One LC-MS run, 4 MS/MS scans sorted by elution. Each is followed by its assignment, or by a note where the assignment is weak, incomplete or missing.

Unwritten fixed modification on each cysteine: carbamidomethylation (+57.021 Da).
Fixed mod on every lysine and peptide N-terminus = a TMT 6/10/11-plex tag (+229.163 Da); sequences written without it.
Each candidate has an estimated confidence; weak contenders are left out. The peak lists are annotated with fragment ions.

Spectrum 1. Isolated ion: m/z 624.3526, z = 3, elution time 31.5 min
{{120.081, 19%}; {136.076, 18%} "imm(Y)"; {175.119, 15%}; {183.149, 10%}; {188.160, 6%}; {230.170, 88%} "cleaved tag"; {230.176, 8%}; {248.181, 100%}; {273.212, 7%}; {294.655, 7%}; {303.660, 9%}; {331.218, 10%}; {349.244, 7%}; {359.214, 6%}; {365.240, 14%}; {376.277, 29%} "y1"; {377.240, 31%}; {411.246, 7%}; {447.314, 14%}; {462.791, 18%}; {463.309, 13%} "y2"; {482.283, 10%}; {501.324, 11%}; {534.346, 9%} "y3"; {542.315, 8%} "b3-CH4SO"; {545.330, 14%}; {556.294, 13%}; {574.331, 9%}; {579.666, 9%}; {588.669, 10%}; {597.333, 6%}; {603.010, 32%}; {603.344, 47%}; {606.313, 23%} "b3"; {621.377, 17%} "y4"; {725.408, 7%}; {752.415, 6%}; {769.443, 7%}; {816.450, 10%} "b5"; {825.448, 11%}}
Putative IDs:
* M[Oxidation]TQPLIASYSASK - 75%
Observed mass: 1870.036 Da

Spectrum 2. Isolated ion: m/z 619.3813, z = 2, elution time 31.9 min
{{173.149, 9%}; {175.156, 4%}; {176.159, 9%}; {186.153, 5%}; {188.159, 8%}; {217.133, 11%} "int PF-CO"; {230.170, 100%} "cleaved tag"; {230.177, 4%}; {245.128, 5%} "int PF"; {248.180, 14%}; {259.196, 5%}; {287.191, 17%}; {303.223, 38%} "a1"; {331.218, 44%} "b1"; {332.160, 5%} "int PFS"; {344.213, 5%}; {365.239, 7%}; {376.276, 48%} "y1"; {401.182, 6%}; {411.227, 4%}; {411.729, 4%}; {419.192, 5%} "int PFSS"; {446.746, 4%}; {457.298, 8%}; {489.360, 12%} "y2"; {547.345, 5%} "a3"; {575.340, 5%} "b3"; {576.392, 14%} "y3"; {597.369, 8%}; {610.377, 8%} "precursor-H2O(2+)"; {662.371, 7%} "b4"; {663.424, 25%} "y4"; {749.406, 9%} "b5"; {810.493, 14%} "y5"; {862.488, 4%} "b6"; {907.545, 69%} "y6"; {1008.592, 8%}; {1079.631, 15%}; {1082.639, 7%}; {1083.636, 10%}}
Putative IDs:
* TPFSSIK - 95%
Mods: only the fixed ones
Monoisotopic mass: 1236.7484 Da
Cleavages seen: 6 of 6
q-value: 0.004
Source protein: Plasma kallikrein (Klkb1, P14272)
Residues: 461-467
Observed mass: 1236.748 Da

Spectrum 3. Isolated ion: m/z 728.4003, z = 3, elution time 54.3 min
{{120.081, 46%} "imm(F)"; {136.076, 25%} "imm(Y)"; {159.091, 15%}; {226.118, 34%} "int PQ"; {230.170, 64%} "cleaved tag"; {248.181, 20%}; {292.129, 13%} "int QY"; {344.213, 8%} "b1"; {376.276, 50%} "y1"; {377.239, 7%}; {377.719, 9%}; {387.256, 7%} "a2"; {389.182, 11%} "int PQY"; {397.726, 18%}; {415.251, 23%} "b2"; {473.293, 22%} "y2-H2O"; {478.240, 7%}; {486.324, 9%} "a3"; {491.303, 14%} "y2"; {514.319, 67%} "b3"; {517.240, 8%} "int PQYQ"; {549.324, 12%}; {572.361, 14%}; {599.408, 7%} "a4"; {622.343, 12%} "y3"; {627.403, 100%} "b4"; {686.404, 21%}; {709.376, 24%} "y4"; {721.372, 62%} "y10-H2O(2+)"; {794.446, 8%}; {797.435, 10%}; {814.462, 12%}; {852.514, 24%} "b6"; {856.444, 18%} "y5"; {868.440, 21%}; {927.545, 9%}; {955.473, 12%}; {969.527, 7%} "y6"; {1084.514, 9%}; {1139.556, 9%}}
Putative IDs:
* NAVIPQYQALFSMDK - 99%
Mods: only the fixed ones
Monoisotopic mass: 2182.1862 Da
Cleavages seen: 11 of 14
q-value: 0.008
Source protein: ATP-dependent clpX-like chaperone, mitochondrial (Clpx, Q5U2U0)
Residues: 523-537
Observed mass: 2182.179 Da

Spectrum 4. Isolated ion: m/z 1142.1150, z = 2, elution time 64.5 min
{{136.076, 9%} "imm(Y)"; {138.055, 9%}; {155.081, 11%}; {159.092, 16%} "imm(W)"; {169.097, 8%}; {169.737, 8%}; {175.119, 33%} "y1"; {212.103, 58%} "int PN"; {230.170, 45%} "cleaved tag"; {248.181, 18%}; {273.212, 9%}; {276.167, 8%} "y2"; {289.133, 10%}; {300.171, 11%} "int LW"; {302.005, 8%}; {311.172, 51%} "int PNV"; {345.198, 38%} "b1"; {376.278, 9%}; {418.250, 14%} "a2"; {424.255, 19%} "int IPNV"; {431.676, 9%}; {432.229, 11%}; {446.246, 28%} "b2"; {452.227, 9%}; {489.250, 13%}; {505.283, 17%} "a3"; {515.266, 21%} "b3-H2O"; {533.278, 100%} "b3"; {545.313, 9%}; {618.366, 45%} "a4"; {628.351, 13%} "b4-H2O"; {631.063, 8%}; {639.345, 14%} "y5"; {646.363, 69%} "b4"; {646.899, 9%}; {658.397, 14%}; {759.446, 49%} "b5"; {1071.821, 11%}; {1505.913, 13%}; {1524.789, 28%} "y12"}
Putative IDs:
* DTSLIPNVLWFEYTVTR - 98%
Mods: only the fixed ones
Monoisotopic mass: 2282.2150 Da
Cleavages seen: 8 of 16
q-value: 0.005
Source protein: Dolichyldiphosphatase (Dolpp1, A0ABK0KX86)
Residues: 264-280
Observed mass: 2282.215 Da

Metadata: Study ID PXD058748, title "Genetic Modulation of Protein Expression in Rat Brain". Sample source (organism): Rattus norvegicus. Experimental condition: material: whole brain. Enzyme: trypsin. MS instrument: Orbitrap Fusion | fragmentation: HCD.